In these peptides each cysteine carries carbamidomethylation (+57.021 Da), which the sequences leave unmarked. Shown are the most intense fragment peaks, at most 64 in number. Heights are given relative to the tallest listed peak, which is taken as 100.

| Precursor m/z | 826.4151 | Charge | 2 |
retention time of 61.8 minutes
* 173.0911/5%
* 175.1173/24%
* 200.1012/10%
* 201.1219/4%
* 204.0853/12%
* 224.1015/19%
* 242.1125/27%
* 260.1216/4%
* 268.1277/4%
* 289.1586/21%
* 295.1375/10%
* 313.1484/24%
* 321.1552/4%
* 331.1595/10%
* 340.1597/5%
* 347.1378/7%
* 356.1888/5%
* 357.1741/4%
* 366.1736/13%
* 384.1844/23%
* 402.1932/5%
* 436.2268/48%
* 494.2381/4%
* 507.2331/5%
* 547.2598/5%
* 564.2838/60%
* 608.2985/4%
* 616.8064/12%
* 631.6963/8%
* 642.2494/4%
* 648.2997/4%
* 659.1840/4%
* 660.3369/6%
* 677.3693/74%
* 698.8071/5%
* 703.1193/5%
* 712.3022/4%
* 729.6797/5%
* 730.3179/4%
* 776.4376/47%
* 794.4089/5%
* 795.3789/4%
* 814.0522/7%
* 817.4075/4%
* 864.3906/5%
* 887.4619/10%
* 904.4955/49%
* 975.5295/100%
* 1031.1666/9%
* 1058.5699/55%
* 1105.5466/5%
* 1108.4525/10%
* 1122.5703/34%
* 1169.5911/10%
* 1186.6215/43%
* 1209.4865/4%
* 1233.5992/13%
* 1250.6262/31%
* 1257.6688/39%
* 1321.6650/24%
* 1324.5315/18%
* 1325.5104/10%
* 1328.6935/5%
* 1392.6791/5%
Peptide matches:
1) GTTAAQM(+15.99)AQVLQFNR	very high, 99%
PTMs: oxidation on M7; Molecular formula: C69H114N22O23S; Calculated mass: 1650.8148 Da; Error: +0.5 ppm; Matched intensity: 75%; Backbone bonds with an ion: 12 of 14; Protein's organism: Homo sapiens; Precursor neutral mass: 1650.816 Da; Residues whose order the peaks leave open: G1-T3
Ion assignments: 173.0911 internal TA, 175.1173 y1+, 200.1012 internal AQ, 242.1125 b3-H2O+, 260.1216 b3+, 289.1586 y2+, 313.1484 b4-H2O+, 331.1595 b4+, 347.1378 internal AQM(+15.99), 384.1844 b5-H2O+, 402.1932 b5+, 436.2268 y3+, 547.2598 y4-NH3+, 564.2838 y4+, 660.3369 y5-NH3+, 677.3693 y5+, 730.3179 b8-H2O+, 776.4376 y6+, 794.4089 parent-CH4SO++, 817.4075 parent-H2O++, 887.4619 y7-NH3+, 904.4955 y7+, 975.5295 y8+, 1058.5699 y9-CH4SO+, 1105.5466 y9-NH3+, 1122.5703 y9+, 1186.6215 y10-CH4SO+, 1233.5992 y10-NH3+, 1250.6262 y10+, 1321.6650 y11+, 1328.6935 y12-CH4SO+, 1392.6791 y12+

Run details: Species of origin: Homo sapiens. The peptides come from proteins digested with trypsin. Fragmentation was carried out by HCD.